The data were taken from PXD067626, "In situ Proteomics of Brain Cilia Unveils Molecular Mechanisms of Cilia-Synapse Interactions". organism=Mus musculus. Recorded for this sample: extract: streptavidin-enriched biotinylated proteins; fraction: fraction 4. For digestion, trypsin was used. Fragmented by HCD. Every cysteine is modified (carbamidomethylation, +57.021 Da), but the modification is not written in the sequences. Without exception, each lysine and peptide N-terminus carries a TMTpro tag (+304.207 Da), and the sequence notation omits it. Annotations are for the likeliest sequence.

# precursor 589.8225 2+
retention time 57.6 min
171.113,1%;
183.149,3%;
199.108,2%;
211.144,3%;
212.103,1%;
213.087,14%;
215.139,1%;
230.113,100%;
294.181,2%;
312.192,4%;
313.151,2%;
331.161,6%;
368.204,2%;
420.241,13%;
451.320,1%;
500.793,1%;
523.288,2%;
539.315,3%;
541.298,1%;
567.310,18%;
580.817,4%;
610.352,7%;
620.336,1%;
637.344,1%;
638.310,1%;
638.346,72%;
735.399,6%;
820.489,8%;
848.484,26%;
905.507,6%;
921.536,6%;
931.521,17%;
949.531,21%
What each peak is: int TP-CO (171.113), int PL-CO (183.149), int TP (199.108), int PL (211.144), y2-H2O (212.103), y2-NH3 (213.087), int LT (215.139), y2 (230.113), int PLT-H2O (294.181), int PLT (312.192), y3-H2O (313.151), y3 (331.161), b1 (420.241), y5-H2O (523.288), a2 (539.315), y5 (541.298), b2 (567.310), precursor-H2O(2+) (580.817), a3 (610.352), b3-H2O (620.336), b3 (638.346), b4 (735.399), a5 (820.489), b5 (848.484), a6 (921.536), b6-H2O (931.521), b6 (949.531)
Ranking:
* DFAPLTPN, probability 0.99
Mods: only the fixed ones | Molecular formula: C48[13C]7H84N10[15N]2O16 | Calculated monoisotopic mass: 1177.6304 Da | Error: +0.1 ppm | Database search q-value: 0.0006 | Taxon: Mus musculus